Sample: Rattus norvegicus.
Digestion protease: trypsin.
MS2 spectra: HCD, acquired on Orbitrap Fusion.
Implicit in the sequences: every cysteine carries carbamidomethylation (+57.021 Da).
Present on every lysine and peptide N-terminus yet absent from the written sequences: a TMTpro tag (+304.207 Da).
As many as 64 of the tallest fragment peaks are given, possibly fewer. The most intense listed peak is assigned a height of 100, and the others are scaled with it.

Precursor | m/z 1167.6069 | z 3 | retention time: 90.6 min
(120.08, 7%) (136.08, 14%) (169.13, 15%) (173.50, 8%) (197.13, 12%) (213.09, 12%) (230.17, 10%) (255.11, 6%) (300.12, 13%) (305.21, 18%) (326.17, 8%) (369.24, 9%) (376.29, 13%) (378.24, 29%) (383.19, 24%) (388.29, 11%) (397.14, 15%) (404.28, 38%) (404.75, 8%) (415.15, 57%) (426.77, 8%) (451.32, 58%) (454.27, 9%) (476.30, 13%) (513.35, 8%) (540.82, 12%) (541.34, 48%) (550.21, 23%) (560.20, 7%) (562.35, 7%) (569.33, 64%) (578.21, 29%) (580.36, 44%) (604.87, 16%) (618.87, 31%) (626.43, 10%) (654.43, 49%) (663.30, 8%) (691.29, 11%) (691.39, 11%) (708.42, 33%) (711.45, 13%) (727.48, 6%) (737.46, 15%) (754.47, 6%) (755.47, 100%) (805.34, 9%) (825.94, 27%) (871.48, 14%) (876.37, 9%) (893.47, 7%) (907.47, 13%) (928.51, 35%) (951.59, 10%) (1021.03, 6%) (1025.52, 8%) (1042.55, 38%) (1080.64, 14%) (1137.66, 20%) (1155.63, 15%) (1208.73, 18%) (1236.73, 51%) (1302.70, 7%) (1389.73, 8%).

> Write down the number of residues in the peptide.
26 residues.

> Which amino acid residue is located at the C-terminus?
K, that is, lysine.

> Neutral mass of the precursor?
Neutral mass = 3 × (m/z − 1.00728) = 3499.799 Da.

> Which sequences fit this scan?
VHLTPVEGVPDSDYINASFINGYQEK (0.99)

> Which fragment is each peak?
[(120.08, "imm(F)"), (136.08, "imm(Y)"), (169.13, "internal PV-28"), (197.13, "internal PV"), (213.09, "internal PD"), (300.12, "internal PDS"), (305.21, "intact tag"), (326.17, "internal PVE"), (369.24, "b4-18^2"), (376.29, "a1"), (378.24, "b4^2"), (383.19, "internal PVEG"), (404.28, "b1"), (415.15, "internal PDSD"), (426.77, "b5^2"), (451.32, "y1"), (476.30, "b6^2"), (513.35, "a2"), (540.82, "b7^2"), (541.34, "b2"), (562.35, "y2-18"), (569.33, "b8^2"), (578.21, "internal PDSDY"), (580.36, "y2"), (618.87, "b9^2"), (626.43, "a3"), (654.43, "b3"), (691.29, "internal PDSDYI"), (691.39, "y3-17"), (708.42, "y3"), (727.48, "a4"), (737.46, "b4-18"), (755.47, "b4"), (825.94, "b13^2"), (871.48, "y4"), (907.47, "b14^2"), (928.51, "y5"), (951.59, "b6"), (1021.03, "b16^2"), (1025.52, "y6-17"), (1042.55, "y6"), (1080.64, "b7"), (1137.66, "b8"), (1155.63, "y7"), (1208.73, "a9"), (1236.73, "b9"), (1302.70, "y8"), (1389.73, "y9")]